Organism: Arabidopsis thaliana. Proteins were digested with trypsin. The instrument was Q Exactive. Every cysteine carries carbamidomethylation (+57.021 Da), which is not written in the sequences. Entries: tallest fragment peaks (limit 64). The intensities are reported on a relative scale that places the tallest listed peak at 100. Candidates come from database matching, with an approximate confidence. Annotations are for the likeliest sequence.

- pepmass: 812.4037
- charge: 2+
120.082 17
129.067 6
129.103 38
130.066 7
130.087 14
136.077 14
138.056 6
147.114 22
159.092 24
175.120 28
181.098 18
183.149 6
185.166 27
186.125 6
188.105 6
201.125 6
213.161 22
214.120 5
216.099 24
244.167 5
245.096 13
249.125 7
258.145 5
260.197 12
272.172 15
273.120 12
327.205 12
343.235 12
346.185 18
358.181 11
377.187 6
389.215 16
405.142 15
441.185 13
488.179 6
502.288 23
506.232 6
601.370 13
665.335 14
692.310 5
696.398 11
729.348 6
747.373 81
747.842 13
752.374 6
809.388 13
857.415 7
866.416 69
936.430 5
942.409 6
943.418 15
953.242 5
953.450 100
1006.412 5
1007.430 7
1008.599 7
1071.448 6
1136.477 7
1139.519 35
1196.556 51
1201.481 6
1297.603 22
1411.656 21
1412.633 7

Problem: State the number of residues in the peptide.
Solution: Residues: 16.

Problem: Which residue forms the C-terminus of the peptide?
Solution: Arginine, symbol R.

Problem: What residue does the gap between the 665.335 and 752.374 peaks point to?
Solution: Measured gap 87.039 versus residue mass 87.032: a match to serine (S).

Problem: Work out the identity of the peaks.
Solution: Y immonium (136.077) | W immonium (159.092) | y1 (175.120) | a2 (185.166) | int. VN-28 (186.125) | int. NT-28 (188.105) | b2 (213.161) | int. VN (214.120) | int. NT (216.099) | int. NTG (273.120) | b3 (327.205) | y3 (346.185) | int. YGVG (377.187) | y6 (665.335) | y7 (752.374) | y8 (809.388) | y9 (866.416) | y10-17 (936.430) | y10 (953.450) | y11 (1139.519) | y12 (1196.556) | y13 (1297.603) | y14 (1411.656)

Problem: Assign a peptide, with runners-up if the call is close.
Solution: {"LVNTGWSGGSYGVGNR": 0.99}